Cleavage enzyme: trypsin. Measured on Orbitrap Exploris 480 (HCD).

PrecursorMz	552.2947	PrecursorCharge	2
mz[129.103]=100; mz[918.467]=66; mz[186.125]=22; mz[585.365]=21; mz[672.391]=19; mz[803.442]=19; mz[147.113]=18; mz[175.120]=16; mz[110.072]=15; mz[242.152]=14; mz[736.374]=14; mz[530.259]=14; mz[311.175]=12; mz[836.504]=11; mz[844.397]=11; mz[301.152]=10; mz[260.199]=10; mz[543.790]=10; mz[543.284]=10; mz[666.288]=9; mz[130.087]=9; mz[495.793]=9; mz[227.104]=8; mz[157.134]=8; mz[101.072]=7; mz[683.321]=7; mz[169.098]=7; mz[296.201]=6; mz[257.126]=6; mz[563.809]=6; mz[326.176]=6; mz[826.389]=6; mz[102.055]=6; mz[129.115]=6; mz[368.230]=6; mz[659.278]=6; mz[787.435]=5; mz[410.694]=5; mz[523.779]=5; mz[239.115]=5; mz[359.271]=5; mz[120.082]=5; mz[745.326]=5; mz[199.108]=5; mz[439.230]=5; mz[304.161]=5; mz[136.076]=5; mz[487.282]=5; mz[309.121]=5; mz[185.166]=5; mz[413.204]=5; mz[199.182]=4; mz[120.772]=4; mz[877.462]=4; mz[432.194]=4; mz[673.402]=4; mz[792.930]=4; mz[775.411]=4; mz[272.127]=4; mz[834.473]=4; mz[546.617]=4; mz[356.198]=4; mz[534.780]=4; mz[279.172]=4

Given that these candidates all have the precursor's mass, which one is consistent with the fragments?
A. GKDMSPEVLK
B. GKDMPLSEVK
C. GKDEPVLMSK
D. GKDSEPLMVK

A

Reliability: 99%
Ion assignments:
147.113: y1
260.199: y2
359.271: y3
585.365: y5
672.391: y6
803.442: y7
918.467: y8
523.779: y9(2+)
186.125: b2
301.152: b3
432.194: b4
745.326: b7
844.397: b8
129.103: y1-H2O
130.087: y1-NH3
169.098: b2-NH3
826.389: b8-H2O
543.284: precursor-H2O(2+)
543.790: precursor-NH3(2+)
413.204: SPEV internal
102.055: imm. E